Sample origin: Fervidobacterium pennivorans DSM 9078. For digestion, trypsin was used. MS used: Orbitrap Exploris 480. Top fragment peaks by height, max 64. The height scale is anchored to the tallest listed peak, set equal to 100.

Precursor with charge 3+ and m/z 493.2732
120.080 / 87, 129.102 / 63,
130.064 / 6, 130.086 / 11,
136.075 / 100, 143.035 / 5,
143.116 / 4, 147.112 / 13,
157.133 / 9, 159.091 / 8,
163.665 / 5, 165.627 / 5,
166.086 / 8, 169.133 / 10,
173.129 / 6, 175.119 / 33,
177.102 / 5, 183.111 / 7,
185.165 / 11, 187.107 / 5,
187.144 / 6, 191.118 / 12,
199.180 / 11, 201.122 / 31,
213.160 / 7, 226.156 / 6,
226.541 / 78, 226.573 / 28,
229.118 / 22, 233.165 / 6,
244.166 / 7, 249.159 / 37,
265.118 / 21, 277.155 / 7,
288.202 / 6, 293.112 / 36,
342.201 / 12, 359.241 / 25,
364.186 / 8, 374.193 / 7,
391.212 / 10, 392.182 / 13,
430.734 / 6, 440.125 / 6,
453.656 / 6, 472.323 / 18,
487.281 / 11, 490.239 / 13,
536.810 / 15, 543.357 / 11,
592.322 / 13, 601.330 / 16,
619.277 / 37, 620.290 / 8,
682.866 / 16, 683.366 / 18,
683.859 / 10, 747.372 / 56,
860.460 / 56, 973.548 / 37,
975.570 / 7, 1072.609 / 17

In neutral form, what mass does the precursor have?
1476.798 Da, the result of (m/z minus 1.00728) times 3.

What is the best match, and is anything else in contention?
IYEVLLKEWER - high, 99%

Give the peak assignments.
175.12: y1
490.24: y3
619.28: y4
747.37: y5
374.19: y5++
860.46: y6
430.73: y6++
973.55: y7
487.28: y7++
1072.61: y8
536.81: y8++
601.33: y9++
682.87: y10++
277.16: b2
592.32: y9-H2O++
249.16: a2
185.17: VL-CO internal
201.12: EV-CO internal
213.16: VL internal
229.12: EV internal
265.12: YE-CO internal
293.11: YE internal
342.20: EVL internal
392.18: YEV internal
136.08: immonium Y
159.09: immonium W
683.37: y10++ iso1

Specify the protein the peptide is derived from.
Serine hydroxymethyltransferase (glyA, H9UAC1), residues 12 to 22.

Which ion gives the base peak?
The ion at m/z 136.075 is immonium Y, corresponding to the immonium ion of tyrosine.

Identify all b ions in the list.
b2.

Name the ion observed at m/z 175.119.
The peak at m/z 175.119 is the ion y1, which here means the last residue (R), charge 1+.